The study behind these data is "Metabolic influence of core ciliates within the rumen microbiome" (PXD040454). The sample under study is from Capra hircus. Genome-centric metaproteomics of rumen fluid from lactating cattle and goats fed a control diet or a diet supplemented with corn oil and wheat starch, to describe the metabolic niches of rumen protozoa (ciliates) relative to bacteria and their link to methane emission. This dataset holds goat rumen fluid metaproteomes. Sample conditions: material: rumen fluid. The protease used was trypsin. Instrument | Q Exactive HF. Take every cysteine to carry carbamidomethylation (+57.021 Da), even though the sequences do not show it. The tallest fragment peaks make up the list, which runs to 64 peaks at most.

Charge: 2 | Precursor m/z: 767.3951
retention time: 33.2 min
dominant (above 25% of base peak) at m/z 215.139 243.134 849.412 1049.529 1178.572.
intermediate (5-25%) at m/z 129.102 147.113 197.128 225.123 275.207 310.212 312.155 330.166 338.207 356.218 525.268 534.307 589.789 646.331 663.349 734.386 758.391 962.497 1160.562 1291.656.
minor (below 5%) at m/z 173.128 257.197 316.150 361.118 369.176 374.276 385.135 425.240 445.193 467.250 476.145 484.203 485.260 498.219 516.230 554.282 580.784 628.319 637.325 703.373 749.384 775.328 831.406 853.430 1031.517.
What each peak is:
  147.113 y1+
  275.207 y2+
  374.276 y3+
  534.307 y4+
  663.349 y5+
  734.386 y6+
  849.412 y7+
  962.497 y8+
  1049.529 y9+
  525.268 y9++
  1178.572 y10+
  589.789 y10++
  1291.656 y11+
  646.331 y11++
  243.134 b2+
  356.218 b3+
  485.260 b4+
  129.102 y1-H2O+
  257.197 y2-H2O+
  831.406 y7-H2O+
  1031.517 y9-H2O+
  1160.562 y10-H2O+
  580.784 y10-H2O++
  637.325 y11-H2O++
  225.123 b2-H2O+
  338.207 b3-H2O+
  467.250 b4-H2O+
  554.282 b5-H2O+
  853.430 b8-H2O+
  215.139 a2+
  758.391 prec-H2O++
  312.155 LES-H2O internal
  316.150 SLD internal
  330.166 LES internal
  361.118 AEC internal
  445.193 ESLD internal
  476.145 DAEC internal
Putative peptide: ELLESLDAECVKK (almost certain, 99%)
Formula: C65H112N16O24S
Calculated monoisotopic mass: 1532.7756 Da
Precursor mass error: +0.0 ppm
Matched intensity: 93%
Bond coverage: 11 of 12
Observed mass: 1532.776 Da
Residues whose order the peaks leave open: E1-L2